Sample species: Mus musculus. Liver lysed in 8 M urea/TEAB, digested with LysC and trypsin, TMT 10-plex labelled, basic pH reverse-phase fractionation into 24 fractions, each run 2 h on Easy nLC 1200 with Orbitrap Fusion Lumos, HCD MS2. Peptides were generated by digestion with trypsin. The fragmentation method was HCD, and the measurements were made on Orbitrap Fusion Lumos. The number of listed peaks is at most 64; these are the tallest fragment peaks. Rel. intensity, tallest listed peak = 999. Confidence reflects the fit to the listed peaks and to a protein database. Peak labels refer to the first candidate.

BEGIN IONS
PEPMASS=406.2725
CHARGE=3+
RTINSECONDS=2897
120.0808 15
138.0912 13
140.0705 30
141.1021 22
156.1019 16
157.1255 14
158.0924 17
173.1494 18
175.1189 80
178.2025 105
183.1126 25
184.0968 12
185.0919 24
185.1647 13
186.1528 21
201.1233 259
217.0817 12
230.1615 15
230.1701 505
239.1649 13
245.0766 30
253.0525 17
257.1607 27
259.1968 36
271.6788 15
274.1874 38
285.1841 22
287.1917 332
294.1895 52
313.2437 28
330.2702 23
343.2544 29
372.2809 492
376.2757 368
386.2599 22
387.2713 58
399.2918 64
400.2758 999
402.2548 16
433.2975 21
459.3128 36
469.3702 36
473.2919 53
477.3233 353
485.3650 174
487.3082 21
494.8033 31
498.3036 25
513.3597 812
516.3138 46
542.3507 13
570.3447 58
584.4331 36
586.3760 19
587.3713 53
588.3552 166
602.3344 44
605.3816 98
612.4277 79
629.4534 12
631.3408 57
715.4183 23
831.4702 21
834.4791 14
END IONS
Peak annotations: b2 at 400.28, b3 at 513.36, whole tag at 230.17, a2 at 372.28, y1 at 376.28, y2 at 477.32, b1 at 287.19, a3 at 485.37, y3-NH3 at 588.36, y3 at 605.38, b4 at 612.43, y3-H2O at 587.37, y3-H2O²⁺ at 294.19, a1 at 259.20, y2-H2O at 459.31, a4 at 584.43, y2-H2O²⁺ at 230.16, y2²⁺ at 239.16
Putative IDs:
1. (tmt)-GILVQTK(tmt) (fairly confident)
Modifications: a TMT 6/10/11-plex tag on the N-terminus and a TMT 6/10/11-plex tag on K7 | Formula: C50[13C]8H103N11[15N]2O14 | Theoretical neutral mass: 1215.7957 Da | Intensity explained: 75% | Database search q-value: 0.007 | Organism: Mus musculus | Observed mass: 1215.796 Da